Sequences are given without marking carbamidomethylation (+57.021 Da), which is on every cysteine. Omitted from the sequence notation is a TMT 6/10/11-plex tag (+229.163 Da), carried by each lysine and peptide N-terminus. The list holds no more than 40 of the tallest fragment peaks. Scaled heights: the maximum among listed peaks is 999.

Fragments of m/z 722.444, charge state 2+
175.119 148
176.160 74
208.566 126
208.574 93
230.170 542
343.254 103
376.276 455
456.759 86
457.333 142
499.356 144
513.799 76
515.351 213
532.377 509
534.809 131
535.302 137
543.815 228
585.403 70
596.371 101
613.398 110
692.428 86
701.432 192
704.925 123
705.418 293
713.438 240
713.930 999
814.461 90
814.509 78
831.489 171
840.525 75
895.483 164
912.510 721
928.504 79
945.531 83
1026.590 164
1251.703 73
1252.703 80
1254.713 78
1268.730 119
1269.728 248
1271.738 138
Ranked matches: {"LRNPSDRK": "98%"}
Modified residues: only the fixed ones
Formula: C56[13C]8H112N18[15N]2O17
Monoisotopic mass: 1442.8723 Da
Explained intensity: 64%
Backbone bonds with an ion: 5 of 7
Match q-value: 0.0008
Taxon: Homo sapiens
Observed mass: 1442.873 Da
Peak identities: y_1 (376.276) | y_2 (532.377) | y_5 (831.489) | y_6 (945.531) | b_1 (343.254) | b_2 (499.356) | b_3 (613.398) | b_6 (912.510) | b_6++ (456.759) | b_7++ (534.809) | y_2-NH3 (515.351) | y_5-NH3 (814.461) | y_6-NH3 (928.504) | b_3-NH3 (596.371) | b_6-NH3 (895.483) | a_3 (585.403) | parent-H2O++ (713.438) | parent-NH3++ (713.930) | cleaved tag (230.170)

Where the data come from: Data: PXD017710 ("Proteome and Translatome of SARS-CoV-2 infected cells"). The sample was sourced from Homo sapiens. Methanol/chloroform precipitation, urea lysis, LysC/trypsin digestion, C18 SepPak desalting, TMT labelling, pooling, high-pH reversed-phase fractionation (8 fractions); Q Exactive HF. Recorded for this sample: run type: fraction series; material: cells; fraction: 7. The protease used was trypsin. Fragmentation by HCD; spectra measured on Q Exactive HF.